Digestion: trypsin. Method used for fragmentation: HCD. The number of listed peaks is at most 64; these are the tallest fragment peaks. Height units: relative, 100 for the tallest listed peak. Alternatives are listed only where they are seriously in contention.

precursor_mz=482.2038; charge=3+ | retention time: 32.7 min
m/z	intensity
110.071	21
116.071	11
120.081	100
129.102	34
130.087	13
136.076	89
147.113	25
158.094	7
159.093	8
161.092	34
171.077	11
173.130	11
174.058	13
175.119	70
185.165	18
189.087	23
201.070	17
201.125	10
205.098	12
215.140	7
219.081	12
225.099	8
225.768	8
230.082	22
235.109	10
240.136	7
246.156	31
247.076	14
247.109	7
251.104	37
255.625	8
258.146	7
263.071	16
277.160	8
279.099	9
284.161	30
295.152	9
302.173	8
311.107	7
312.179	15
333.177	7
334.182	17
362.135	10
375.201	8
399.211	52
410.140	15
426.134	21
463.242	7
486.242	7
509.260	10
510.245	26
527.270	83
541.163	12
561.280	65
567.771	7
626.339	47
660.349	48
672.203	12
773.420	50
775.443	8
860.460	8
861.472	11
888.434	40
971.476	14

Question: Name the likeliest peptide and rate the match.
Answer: M(ox)DYMDFVQSHR, 85%; or MDYM(ox)DFVQSHR, 15%
The doubt is over which residue is modified.

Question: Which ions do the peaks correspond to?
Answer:
110.07  immonium H
120.08  immonium F
136.08  immonium Y
158.09  y1-NH3
175.12  y1
219.08  internal MD-CO
225.10  internal SH
247.08  internal MD
251.10  internal DY-CO
255.63  y4-NH3²⁺
263.07  b2
279.10  internal DY
295.15  y2-NH3
312.18  y2
362.14  b3-CH4SO
375.20  internal FVQ
399.21  y3
410.14  internal DYM
426.13  b3
509.26  y4-H2O
510.25  y8²⁺
527.27  y4
626.34  y5
672.20  b5
888.43  y7

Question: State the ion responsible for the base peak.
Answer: m/z 120.081 represents immonium F, namely the immonium ion of phenylalanine.

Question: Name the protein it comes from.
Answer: Glucose-1-phosphate adenylyltransferase large subunit (AGA.1, P12298), residues 13 to 23 (not unique: other genes encoding it, 5).

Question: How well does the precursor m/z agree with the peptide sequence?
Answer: m/z calculated: 482.2043. Resulting error: -1.1 ppm.

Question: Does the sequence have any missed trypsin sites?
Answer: None.